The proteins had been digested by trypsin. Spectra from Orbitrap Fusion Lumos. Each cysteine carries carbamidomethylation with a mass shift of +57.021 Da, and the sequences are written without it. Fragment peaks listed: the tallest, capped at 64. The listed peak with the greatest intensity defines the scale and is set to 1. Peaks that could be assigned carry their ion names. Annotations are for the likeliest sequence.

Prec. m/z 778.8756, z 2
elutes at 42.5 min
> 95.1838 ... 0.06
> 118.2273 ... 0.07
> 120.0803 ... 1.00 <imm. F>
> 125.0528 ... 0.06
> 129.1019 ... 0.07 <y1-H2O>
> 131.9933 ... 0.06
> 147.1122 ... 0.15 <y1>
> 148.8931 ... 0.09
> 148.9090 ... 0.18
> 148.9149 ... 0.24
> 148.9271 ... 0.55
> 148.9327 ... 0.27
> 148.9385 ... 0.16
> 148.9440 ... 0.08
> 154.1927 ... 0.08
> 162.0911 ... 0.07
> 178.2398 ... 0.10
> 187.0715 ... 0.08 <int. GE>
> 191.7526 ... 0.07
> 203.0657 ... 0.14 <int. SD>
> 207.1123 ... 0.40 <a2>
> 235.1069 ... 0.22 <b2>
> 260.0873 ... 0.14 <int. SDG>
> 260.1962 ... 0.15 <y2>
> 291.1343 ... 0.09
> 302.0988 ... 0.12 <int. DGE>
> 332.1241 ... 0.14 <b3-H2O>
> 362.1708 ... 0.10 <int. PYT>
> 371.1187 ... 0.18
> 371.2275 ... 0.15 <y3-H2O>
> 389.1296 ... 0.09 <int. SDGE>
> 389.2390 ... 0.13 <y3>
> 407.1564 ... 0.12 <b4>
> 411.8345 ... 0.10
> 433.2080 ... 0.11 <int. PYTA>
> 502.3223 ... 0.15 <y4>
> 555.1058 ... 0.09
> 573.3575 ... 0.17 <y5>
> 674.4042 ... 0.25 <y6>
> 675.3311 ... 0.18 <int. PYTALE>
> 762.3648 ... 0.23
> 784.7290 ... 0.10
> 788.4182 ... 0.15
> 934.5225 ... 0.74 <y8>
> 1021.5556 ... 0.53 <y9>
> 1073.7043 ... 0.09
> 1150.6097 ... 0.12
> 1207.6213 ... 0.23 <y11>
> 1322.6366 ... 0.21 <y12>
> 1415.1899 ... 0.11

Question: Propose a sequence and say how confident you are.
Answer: FSDGESPYTALELK (99%)

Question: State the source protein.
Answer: YihY/virulence factor BrkB family protein (D2S45_04855, A0A3R7X9S7), residues 329 to 342; it is shared, with other genes numbering 3.

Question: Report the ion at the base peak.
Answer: You are looking at imm. F at m/z 120.0803, which corresponds to the immonium ion of phenylalanine.

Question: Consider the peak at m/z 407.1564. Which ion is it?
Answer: The ion b4 accounts for m/z 407.1564: the first 4 residues (FSDG), charge 1+.